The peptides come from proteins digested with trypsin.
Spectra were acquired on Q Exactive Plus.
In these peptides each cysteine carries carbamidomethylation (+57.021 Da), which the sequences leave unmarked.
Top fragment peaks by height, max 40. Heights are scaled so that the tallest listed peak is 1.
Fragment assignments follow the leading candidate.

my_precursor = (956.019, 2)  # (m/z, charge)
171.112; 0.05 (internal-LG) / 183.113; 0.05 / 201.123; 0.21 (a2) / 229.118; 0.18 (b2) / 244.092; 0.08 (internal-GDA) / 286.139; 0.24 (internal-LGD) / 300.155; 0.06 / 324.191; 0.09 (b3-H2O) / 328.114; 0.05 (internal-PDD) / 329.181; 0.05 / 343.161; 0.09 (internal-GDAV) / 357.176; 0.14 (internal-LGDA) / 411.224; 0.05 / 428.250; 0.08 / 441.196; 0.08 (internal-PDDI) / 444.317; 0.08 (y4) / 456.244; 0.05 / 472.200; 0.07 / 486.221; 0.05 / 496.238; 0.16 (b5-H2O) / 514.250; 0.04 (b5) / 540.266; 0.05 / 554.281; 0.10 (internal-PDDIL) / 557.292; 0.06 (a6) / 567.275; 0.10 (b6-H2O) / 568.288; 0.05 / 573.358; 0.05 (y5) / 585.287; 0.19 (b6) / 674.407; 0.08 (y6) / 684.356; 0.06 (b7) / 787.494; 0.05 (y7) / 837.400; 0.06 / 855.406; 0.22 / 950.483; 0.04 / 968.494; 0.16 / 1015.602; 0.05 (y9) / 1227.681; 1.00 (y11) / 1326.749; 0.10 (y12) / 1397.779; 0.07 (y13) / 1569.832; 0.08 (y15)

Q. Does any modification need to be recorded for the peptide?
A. No modification to report.

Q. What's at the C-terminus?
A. K, lysine.

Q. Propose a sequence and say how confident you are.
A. EVLGDAVPDDILTEAILK
ID confidence: 0.99

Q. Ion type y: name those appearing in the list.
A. y4, y5, y6, y7, y9, y11, y12, y13 and y15.

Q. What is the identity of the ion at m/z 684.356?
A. The peak at m/z 684.356 comes from b7, that is, the first 7 residues (EVLGDAV), charge 1+.